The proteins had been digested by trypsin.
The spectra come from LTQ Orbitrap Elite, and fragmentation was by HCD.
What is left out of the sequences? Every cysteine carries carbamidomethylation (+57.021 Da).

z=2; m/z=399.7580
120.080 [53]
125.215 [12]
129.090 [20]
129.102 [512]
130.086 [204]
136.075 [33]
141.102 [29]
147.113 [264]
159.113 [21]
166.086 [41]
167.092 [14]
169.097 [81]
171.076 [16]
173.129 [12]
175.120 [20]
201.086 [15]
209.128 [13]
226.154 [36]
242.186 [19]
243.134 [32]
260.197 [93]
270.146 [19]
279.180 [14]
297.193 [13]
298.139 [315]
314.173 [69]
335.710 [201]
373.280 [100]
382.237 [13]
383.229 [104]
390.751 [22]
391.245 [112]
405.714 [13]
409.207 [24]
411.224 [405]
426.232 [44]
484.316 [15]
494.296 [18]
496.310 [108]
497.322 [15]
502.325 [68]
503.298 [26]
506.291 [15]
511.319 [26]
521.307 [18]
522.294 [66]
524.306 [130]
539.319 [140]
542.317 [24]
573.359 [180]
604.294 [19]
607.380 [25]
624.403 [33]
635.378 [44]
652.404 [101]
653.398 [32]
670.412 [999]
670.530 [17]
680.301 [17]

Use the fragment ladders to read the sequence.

For the precursor at m/z 399.7580 in charge state 2+, the neutral mass is 797.501 Da.

The y series is read from the C-terminus and starts from water plus a proton (19.018):
y1 147.113: +128.095 = K
y2 260.197: +113.084 = L/I
y3 373.280: +113.083 = L/I
y4 502.325: +129.045 = E
y5 573.359: +71.034 = A
y6 670.412: +97.053 = P
Remaining mass between the last y ion and MH+: 128.10 = K

b fragments, read from the N-terminus, starting with one proton (1.007):
b2 226.154: +225.147 = possibly K + P
b3 297.193: +71.039 = A
b4 426.232: +129.039 = E
b5 539.319: +113.087 = L/I
b6 652.404: +113.085 = L/I
What remains between the final b ion and the whole peptide (MH+, less water)? 128.09 = K

KPAELLK matches; calculated mass 797.501 Da. The masses do not tell L from I, so that choice is not read from the ladders.

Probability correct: 0.99
Assigned peaks:
| m/z | ion |
|---|---|
| 129.102 | y1-H2O |
| 130.086 | y1-NH3 |
| 141.102 | int. PA-CO |
| 147.113 | y1 |
| 169.097 | int. PA |
| 201.086 | int. AE |
| 209.128 | b2-NH3 |
| 226.154 | b2 |
| 242.186 | y2-H2O |
| 243.134 | int. EL |
| 260.197 | y2 |
| 279.180 | b3-H2O |
| 297.193 | b3 |
| 298.139 | int. PAE |
| 314.173 | int. AEL |
| 335.710 | y6++ |
| 373.280 | y3 |
| 390.751 | precursor-H2O++ |
| 391.245 | precursor-NH3++ |
| 409.207 | b4-NH3 |
| 411.224 | int. PAEL |
| 426.232 | b4 |
| 484.316 | y4-H2O |
| 502.325 | y4 |
| 521.307 | b5-H2O |
| 522.294 | b5-NH3 |
| 524.306 | int. PAELL |
| 539.319 | b5 |
| 573.359 | y5 |
| 624.403 | a6 |
| 635.378 | b6-NH3 |
| 652.404 | b6 |
| 670.412 | y6 |